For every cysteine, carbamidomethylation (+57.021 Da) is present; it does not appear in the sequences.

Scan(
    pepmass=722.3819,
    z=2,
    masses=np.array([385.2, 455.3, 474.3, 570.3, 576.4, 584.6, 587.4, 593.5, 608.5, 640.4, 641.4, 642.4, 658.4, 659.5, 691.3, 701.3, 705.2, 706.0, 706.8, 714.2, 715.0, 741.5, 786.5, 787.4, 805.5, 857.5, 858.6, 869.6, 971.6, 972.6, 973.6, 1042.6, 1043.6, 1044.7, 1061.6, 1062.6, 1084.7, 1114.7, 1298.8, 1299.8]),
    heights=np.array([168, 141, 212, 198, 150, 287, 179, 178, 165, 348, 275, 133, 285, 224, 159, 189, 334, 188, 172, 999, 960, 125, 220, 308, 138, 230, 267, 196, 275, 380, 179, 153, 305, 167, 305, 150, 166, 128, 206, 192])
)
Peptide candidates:
* TGATAANAQALNAAAK 0.99
Modified residues: none
Formula: C59H102N20O22
Intensity explained: 24%
Observed mass: 1442.749 Da
Fragment annotation:
455.3,b6-H2O
474.3,y5
570.3,b7-NH3
587.4,y6 or b7
640.4,y7-H2O
658.4,y7 or b8
786.5,y8 or b9
857.5,y9
971.6,y10
1042.6,y11
1084.7,b12

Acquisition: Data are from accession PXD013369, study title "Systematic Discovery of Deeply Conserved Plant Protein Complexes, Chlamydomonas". Source organism: Chlamydomonas reinhardtii. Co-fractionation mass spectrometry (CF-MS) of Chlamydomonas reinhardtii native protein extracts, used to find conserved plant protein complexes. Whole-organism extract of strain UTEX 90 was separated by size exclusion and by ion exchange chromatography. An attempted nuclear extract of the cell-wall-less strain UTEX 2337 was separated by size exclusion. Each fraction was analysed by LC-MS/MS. Conditions of this sample: run type: fraction series; strain: UTEX 2337 (cell wall-less); material: whole cells; extract: nuclear extract (CelLytic PN kit); method: size exclusion fractionation (BioSep-SEC-s4000), Orbitrap Fusion; fraction: 27. The enzyme used for digestion was trypsin. Fragment masses are of low resolution, good to about 0.5 m/z.